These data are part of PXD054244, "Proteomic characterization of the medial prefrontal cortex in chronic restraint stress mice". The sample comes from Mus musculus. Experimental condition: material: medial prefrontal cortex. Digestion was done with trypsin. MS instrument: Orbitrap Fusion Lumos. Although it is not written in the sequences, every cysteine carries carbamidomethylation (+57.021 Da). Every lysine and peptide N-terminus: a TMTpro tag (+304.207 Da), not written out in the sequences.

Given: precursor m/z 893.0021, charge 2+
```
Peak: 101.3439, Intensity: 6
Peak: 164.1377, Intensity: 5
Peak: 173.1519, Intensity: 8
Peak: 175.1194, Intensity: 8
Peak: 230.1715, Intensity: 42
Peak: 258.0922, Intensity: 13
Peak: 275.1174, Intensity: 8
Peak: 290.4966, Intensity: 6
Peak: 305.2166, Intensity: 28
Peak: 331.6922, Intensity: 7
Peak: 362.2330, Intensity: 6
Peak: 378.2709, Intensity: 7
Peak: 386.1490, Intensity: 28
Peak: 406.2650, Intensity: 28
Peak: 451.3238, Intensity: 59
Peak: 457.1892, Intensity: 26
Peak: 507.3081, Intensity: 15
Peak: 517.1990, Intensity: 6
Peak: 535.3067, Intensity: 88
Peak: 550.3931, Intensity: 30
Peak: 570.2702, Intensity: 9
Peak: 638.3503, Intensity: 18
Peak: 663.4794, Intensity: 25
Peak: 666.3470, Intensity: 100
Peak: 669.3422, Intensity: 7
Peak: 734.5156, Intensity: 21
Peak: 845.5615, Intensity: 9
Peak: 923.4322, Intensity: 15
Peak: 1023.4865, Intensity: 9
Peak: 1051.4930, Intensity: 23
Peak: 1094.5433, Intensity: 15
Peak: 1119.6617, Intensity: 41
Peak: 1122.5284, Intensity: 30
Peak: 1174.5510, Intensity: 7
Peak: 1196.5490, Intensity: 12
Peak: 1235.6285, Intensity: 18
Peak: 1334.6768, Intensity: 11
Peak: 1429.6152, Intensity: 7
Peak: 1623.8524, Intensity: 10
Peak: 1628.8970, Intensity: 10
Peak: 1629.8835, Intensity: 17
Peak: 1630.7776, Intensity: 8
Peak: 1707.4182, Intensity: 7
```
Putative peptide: TEMPCQALVK - very high
Modified residues: only the fixed ones
Precursor error: +4.2 ppm
Explained intensity: 78%
Bond coverage: 8 of 9
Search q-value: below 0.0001
Source protein: Cytoskeleton-associated protein 5 (Ckap5, A2AGT5)
Residues: 633-642
Order not shown by the fragments: P4-C5
What each peak is: 258.0922 -> PC internal, 305.2166 -> intact tag, 378.2709 -> a1, 386.1490 -> PCQ internal, 406.2650 -> b1, 451.3238 -> y1, 457.1892 -> PCQA internal, 507.3081 -> a2, 535.3067 -> b2, 550.3931 -> y2, 570.2702 -> PCQAL internal, 638.3503 -> a3, 663.4794 -> y3, 666.3470 -> b3, 669.3422 -> PCQALV internal, 734.5156 -> y4, 845.5615 -> y5-NH3, 923.4322 -> b5, 1051.4930 -> b6, 1094.5433 -> a7, 1119.6617 -> y7, 1122.5284 -> b7, 1235.6285 -> b8, 1334.6768 -> b9